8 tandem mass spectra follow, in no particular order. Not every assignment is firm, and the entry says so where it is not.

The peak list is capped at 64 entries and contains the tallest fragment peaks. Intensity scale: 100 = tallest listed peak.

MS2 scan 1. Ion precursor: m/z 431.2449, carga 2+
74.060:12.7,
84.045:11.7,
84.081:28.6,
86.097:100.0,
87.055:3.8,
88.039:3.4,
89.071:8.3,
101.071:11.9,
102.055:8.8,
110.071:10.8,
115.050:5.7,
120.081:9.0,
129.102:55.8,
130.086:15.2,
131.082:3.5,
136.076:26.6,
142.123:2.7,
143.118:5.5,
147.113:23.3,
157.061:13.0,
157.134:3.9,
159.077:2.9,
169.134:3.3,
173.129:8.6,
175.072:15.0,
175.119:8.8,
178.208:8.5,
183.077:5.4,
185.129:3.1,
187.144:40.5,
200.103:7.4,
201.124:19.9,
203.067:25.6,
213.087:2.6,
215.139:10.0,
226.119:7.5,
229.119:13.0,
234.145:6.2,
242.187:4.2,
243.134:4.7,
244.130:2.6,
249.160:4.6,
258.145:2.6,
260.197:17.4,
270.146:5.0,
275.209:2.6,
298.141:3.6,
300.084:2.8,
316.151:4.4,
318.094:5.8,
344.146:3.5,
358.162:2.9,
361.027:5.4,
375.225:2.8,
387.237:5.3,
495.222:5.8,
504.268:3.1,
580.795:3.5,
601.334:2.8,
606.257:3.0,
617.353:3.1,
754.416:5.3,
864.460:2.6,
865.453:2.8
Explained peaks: none
Putative IDs: unassigned

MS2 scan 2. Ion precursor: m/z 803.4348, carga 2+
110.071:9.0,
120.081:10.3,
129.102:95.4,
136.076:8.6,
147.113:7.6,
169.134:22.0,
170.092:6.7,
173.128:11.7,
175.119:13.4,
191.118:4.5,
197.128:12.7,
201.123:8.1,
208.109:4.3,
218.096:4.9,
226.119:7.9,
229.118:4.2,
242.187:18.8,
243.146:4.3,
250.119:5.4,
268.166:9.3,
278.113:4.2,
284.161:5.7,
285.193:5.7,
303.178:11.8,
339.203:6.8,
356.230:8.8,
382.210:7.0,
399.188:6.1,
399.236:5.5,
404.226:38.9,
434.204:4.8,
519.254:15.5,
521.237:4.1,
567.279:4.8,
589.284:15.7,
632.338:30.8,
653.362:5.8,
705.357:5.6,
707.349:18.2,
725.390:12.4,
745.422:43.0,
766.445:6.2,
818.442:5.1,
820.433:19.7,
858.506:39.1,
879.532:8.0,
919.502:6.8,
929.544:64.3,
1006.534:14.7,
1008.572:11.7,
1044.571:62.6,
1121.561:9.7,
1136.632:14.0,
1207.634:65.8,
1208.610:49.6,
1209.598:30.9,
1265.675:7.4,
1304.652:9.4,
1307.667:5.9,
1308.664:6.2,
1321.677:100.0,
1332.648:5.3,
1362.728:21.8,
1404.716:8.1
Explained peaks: y1 175.12, y3 303.18, y4 404.23, y5 519.25, y6 632.34, y7 745.42, y8 858.51, y9 929.54, y10 1044.57, y11 1207.63, y12 1321.68, y13++ 725.39, y12-NH3 1304.65, int(ID-CO) 201.12, int(ID) 229.12, int(KN) 243.15, int(NY-CO) 250.12, int(NY) 278.11, int(KNYD) 521.24, immonium Y 136.08
Putative IDs: {"[+42.0106]-LKNYDALIIDTAGR selected as M+1": "99%"}
Formula: C71H117N19O23 | Intensity explained: 50% | Residues the ladder does not order: A12-G13

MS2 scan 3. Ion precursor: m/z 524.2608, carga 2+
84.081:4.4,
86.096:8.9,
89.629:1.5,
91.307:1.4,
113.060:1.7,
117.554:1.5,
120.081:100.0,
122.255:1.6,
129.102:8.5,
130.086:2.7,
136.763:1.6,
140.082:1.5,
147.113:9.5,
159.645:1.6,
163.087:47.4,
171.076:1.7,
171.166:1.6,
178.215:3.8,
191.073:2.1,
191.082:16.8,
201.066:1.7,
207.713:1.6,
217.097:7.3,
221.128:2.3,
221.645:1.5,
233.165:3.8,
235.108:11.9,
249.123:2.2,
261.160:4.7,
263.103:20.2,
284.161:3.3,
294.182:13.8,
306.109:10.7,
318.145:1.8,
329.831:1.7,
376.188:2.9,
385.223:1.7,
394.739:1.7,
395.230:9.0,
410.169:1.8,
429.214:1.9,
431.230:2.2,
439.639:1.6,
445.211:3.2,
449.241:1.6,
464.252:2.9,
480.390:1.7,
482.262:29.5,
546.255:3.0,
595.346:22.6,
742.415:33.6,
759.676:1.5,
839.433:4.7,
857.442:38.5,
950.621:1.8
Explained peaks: y1 147.11, y2 294.18, y3 395.23, y4 482.26, y5 595.35, y6 742.42, y7 857.44, y1-H2O 129.10, y1-NH3 130.09, y4-H2O 464.25, y7-H2O 839.43, int(TF-CO) 221.13, int(FL-CO) 233.17, int(DF-CO) 235.11, int(TF) 249.12, int(FL) 261.16, int(DF) 263.10, int(DFL) 376.19, int(FLST) 449.24, immonium K-NH3 84.08, immonium L/I 86.10, immonium F 120.08
Putative IDs: {"[+42.0106]-FDFLSTFK selected as M+1": "90%"}
Formula: C52H71N9O14 | Intensity explained: 71% | Residues the ladder does not order: none

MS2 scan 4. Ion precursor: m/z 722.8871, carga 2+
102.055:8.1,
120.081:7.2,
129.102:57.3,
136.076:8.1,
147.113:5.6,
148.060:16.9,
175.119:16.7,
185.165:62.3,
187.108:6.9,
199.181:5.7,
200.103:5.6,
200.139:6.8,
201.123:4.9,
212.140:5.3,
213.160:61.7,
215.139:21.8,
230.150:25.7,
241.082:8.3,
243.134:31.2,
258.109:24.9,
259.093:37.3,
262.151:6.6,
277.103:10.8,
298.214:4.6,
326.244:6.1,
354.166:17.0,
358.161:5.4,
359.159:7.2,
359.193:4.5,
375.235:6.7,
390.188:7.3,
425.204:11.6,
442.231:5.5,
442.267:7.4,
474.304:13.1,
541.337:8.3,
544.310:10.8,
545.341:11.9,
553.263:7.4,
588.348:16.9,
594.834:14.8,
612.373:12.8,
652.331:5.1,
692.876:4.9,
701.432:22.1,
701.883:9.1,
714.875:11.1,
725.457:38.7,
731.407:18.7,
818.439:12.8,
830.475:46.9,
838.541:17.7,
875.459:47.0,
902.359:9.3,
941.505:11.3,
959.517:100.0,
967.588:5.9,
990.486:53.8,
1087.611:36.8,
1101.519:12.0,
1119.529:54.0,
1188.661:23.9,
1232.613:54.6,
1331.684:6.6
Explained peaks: y1 175.12, y4 474.30, y5 588.35, y6 701.43, y7 830.48, y8 959.52, y9 1087.61, y9++ 544.31, y10 1188.66, y10++ 594.83, b3 358.16, y8-H2O 941.51, int(TKE) 359.19, immonium E 102.06
Putative IDs: {"[+42.0106]-DVTKEEINSVLR": "99%"}
Formula: C61H105N17O23 | Intensity explained: 27% | Residues the ladder does not order: D1-V2, S9-L11

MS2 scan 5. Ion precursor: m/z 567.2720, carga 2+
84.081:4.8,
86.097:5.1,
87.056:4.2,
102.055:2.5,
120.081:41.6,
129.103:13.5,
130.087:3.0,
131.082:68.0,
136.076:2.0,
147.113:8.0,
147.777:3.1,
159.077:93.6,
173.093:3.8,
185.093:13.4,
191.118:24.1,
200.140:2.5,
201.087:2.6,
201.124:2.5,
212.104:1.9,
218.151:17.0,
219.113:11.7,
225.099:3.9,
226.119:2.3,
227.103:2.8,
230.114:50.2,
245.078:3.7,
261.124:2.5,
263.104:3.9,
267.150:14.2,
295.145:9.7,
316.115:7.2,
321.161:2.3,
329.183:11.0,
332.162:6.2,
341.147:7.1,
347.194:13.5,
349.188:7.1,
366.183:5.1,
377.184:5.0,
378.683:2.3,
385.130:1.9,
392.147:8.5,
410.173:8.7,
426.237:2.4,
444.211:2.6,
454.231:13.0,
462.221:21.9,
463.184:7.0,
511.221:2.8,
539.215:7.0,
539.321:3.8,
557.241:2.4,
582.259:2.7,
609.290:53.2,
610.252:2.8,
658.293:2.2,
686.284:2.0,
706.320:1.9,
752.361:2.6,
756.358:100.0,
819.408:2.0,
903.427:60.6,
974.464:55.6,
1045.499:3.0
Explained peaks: y1 147.11, y2 218.15, y3 347.19, y4 462.22, y5 609.29, y6 756.36, y6++ 378.68, y7 903.43, y8 974.46, y9 1045.50, b2 159.08, b3 230.11, b4 377.18, y1-H2O 129.10, y1-NH3 130.09, y2-H2O 200.14, y2-NH3 201.12, y3-H2O 329.18, y4-H2O 444.21, b3-H2O 212.10, a2 131.08, a4 349.19, int(EA-CO) 173.09, int(AF-CO) 191.12, int(EA) 201.09, int(AF) 219.11, int(N[+0.9840]E) 245.08, int(FN[+0.9840]) 263.10, int(FF-CO) 267.15, int(FF) 295.15, int(N[+0.9840]EA) 316.12, int(AFF) 366.18, int(FN[+0.9840]E) 392.15, int(FFN[+0.9840]) 410.17, int(FN[+0.9840]EA) 463.18, int(FFN[+0.9840]E) 539.22, int(FFFN[+0.9840]) 557.24, immonium K-NH3 84.08, immonium E 102.06, immonium F 120.08
Putative IDs: {"SAAFFFN[+0.9840]EAK selected as M+1": "99%"}
Formula: C54H73N11O16 | Intensity explained: 89% | Residues the ladder does not order: none

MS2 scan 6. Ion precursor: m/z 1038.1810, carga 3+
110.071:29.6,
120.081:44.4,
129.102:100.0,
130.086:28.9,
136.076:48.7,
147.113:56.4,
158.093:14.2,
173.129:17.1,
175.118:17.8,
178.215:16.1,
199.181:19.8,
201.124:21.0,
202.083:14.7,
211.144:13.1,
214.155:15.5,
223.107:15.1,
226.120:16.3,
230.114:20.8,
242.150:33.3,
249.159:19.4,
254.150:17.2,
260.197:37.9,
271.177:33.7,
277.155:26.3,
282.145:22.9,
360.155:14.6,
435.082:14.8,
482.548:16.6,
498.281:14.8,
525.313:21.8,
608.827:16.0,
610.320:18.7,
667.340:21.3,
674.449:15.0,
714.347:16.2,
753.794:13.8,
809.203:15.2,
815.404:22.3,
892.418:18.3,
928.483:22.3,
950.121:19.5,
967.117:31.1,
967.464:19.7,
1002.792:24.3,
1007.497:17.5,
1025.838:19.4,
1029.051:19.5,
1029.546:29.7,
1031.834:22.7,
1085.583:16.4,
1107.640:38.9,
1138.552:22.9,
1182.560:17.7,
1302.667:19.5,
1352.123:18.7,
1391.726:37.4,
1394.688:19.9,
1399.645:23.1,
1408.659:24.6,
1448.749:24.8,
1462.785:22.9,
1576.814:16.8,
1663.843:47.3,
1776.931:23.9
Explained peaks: none
Putative IDs: no reliable match

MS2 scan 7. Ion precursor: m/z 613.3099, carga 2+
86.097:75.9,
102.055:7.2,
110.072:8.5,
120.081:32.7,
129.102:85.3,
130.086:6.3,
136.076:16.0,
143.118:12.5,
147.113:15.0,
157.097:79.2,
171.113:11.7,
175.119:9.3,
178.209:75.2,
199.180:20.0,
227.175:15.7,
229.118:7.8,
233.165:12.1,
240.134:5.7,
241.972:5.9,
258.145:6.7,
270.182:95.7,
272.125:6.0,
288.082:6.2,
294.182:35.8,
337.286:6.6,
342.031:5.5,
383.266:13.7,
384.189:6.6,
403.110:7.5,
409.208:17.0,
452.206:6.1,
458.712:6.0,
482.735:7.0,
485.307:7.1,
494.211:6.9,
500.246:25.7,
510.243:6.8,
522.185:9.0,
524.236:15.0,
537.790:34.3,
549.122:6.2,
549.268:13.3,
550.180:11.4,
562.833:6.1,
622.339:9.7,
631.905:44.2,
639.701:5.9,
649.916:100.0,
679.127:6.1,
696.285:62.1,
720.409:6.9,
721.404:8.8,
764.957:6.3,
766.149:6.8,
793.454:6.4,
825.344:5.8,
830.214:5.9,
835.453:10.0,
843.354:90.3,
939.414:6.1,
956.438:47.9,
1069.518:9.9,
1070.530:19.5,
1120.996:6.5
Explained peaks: y1 147.11, y2 294.18, y3 409.21, y4 524.24, y6 696.29, y7 843.35, y8 956.44, y9 1069.52, y1-H2O 129.10, y1-NH3 130.09, y7-H2O 825.34, y8-NH3 939.41, int(GDD) 288.08, int(GDDD) 403.11, immonium L/I 86.10, immonium F 120.08, y9 13C 1070.53
Putative IDs: {"[+42.0106]-IILFGDDDFK selected as M+1": "90%"}
Formula: C58H85N11O18 | Intensity explained: 40% | Residues the ladder does not order: G5-D6

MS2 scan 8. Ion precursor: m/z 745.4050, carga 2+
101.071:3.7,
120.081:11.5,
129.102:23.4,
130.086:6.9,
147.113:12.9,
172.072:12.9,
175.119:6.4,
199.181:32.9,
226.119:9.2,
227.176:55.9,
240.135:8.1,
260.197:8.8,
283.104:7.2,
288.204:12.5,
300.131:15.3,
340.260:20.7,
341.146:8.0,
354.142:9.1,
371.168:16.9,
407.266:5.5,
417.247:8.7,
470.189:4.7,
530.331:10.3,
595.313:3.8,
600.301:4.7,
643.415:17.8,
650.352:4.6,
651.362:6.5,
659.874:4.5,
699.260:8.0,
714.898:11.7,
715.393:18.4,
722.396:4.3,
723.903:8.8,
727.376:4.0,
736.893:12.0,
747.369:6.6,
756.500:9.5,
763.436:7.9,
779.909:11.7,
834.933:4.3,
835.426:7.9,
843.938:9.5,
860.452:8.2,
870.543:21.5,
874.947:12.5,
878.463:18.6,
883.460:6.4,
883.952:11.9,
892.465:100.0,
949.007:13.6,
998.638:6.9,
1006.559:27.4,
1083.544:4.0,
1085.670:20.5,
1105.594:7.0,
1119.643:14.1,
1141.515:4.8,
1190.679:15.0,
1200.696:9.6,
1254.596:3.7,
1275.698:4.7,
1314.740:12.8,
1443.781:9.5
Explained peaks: none
Putative IDs: unidentified

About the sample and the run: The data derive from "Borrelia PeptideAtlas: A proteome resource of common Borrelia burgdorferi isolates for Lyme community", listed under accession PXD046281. The sample material stems from Borreliella burgdorferi.